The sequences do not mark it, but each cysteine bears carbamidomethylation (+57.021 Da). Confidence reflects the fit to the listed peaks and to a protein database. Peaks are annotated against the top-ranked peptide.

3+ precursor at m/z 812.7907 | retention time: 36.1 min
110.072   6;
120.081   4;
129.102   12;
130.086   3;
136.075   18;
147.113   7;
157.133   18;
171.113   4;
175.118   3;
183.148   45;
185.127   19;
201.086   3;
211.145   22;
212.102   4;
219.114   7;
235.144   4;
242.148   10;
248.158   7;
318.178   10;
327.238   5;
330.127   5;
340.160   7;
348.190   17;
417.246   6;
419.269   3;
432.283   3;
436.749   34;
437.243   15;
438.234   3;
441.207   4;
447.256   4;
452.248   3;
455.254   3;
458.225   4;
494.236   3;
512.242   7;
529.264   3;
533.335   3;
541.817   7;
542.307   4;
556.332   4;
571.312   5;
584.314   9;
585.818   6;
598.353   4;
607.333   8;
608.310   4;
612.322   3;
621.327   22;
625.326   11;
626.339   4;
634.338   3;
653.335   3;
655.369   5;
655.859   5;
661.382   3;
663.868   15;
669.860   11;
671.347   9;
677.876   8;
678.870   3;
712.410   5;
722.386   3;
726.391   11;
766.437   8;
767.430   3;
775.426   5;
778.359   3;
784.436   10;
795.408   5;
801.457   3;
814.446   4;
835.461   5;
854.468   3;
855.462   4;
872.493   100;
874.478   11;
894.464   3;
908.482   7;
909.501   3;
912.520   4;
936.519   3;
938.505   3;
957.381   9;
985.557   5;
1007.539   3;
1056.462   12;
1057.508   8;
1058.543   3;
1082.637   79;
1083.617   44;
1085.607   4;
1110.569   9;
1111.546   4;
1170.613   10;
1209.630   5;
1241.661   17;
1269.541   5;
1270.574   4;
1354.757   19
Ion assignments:
mz,ion
110.072,immonium H
129.102,y1-H2O
130.086,y1-NH3
136.075,immonium Y
147.113,y1
157.133,a2
183.148,int(IP-CO)
185.127,b2
201.086,int(EA)
211.145,int(IP)
212.102,int(PN)
248.158,y2
330.127,int(EEA)
340.160,int(PNQ)
348.190,b3
432.283,y4
436.749,y8++
441.207,int(PNQT)
447.256,b4
458.225,int(KEEA)
512.242,int(PNQTA)
533.335,y5
541.817,y10++
584.314,b5
585.818,b10++
598.353,y11++
612.322,b11-H2O++
621.327,b11++
625.326,int(PNQTAI)
653.335,b6-H2O
661.382,y6
671.347,b6
677.876,b12++
726.391,b13++
766.437,b7-H2O
775.426,y7
784.436,b7
854.468,y8-H2O
855.462,y8-NH3
872.493,y8
912.520,b8
985.557,y9
1082.637,y10
1170.613,b10
1241.661,b11
1354.757,b12
Peptide: IAYVHSLKEEAIPIPNQTAITK
Conf.: 0.99
Not ruled out: none close
PTMs: none; Molecular formula: C111H182N28O33; Intensity explained: 65%; Bond coverage: 18 of 21; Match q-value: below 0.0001

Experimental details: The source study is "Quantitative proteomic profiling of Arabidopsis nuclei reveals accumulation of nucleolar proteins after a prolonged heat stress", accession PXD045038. The sample was prepared from Arabidopsis thaliana. Conditions of this sample: strain: Col-0; material: seedling nuclei; time: 15-day-old seedlings; medium: MS medium with 1% sucrose; extract: nuclear protein extract. The proteins had been digested by trypsin. Recorded on Q Exactive Plus.